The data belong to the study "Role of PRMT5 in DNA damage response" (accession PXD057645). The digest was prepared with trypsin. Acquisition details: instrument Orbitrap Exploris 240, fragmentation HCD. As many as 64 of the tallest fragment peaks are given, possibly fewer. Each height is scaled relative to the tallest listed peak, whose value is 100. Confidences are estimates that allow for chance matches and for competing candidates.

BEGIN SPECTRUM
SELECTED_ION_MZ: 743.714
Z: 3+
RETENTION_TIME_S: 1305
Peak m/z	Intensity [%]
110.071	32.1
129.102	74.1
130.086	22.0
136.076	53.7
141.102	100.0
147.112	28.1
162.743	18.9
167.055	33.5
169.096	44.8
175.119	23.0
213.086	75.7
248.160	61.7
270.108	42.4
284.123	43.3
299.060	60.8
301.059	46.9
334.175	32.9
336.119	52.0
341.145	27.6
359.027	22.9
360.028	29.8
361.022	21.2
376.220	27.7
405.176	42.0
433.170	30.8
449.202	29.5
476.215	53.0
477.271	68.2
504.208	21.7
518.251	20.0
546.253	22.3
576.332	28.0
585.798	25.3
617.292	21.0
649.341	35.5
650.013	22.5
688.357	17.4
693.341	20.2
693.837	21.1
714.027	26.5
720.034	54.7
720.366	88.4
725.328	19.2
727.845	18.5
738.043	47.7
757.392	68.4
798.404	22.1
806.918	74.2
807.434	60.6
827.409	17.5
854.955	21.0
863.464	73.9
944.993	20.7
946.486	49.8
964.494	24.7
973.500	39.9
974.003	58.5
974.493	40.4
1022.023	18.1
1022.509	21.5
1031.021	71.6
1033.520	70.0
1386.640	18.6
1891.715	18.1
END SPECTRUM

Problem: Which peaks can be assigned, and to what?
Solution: 141.102 = a2 | 720.366 = y20+++ 13C | 213.086 = int PD | 806.918 = y15++ | 129.102 = y1-H2O | 863.464 = y16++ | 1031.021 = y19++ | 1033.520 = y10 | 757.392 = y14++ | 477.271 = y4 | 248.160 = y2 | 974.003 = y18++ 13C | 720.034 = y20+++ | 136.076 = immonium Y | 476.215 = a5 | 336.119 = int DGY | 946.486 = y9 | 738.043 = p-NH3+++ | 169.096 = b2 | 284.123 = b3 | 270.108 = int PDG | 973.500 = y18++ | 649.341 = y18+++ | 334.175 = int GYI | 110.071 = immonium H | 433.170 = int PDGY | 449.202 = int DGYI | 147.112 = y1 | 576.332 = y5 | 376.220 = y3 | 341.145 = b4 | 585.798 = y11++ | 964.494 = y18-H2O++ | 546.253 = int PDGYI | 798.404 = y15-NH3++ | 130.086 = y1-NH3 | 504.208 = b5 | 1022.509 = y19-NH3++ | 693.837 = y13++ 13C | 854.955 = y16-NH3++ | 617.292 = b6 | 944.993 = y17++ | 693.341 = y13++ | 727.845 = b14++ | 1022.023 = y19-H2O++ | 827.409 = b16++

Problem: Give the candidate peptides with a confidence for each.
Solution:
1. APDGYIVKSQHSGNAQVTQTK, 99%